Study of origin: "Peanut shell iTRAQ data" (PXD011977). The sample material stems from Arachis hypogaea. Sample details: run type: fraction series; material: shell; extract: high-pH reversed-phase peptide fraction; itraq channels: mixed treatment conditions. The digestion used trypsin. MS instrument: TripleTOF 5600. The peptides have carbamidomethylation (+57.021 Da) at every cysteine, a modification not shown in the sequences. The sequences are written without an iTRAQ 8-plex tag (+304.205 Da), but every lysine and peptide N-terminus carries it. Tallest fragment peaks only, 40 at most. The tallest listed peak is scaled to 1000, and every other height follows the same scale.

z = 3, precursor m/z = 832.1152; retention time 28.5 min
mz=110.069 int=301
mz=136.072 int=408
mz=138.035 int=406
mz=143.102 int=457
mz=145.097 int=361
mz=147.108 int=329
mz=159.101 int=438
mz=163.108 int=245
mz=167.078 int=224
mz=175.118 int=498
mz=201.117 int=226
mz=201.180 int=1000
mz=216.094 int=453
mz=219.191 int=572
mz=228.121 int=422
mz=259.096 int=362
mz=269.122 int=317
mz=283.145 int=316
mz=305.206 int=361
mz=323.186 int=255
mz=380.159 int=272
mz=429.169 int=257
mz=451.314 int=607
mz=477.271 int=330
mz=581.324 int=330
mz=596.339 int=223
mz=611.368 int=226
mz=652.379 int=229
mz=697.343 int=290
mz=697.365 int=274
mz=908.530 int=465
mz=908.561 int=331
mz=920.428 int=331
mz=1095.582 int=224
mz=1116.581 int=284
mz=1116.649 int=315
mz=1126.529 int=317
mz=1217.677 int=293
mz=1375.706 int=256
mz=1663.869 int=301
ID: WDEANIVEIESTKPVR (uncertain, 60%); alternatively ENEKAVQTHRTGETER selected as M+1 (outside chance, 15%)
Fragment ions, assuming the first:
mz=110.069 int=301 [unknown]
mz=136.072 int=408 [unknown]
mz=138.035 int=406 [unknown]
mz=143.102 int=457 [unknown]
mz=145.097 int=361 [unknown]
mz=147.108 int=329 [unknown]
mz=159.101 int=438 [unknown]
mz=163.108 int=245 [unknown]
mz=167.078 int=224 [unknown]
mz=175.118 int=498 [y1]
mz=201.117 int=226 [unknown]
mz=201.180 int=1000 [unknown]
mz=216.094 int=453 [unknown]
mz=219.191 int=572 [unknown]
mz=228.121 int=422 [unknown]
mz=259.096 int=362 [unknown]
mz=269.122 int=317 [unknown]
mz=283.145 int=316 [unknown]
mz=305.206 int=361 [unknown]
mz=323.186 int=255 [unknown]
mz=380.159 int=272 [unknown]
mz=429.169 int=257 [unknown]
mz=451.314 int=607 [unknown]
mz=477.271 int=330 [unknown]
mz=581.324 int=330 [unknown]
mz=596.339 int=223 [unknown]
mz=611.368 int=226 [unknown]
mz=652.379 int=229 [unknown]
mz=697.343 int=290 [unknown]
mz=697.365 int=274 [unknown]
mz=908.530 int=465 [unknown]
mz=908.561 int=331 [unknown]
mz=920.428 int=331 [b5]
mz=1095.582 int=224 [unknown]
mz=1116.581 int=284 [unknown]
mz=1116.649 int=315 [unknown]
mz=1126.529 int=317 [unknown]
mz=1217.677 int=293 [unknown]
mz=1375.706 int=256 [unknown]
mz=1663.869 int=301 [unknown]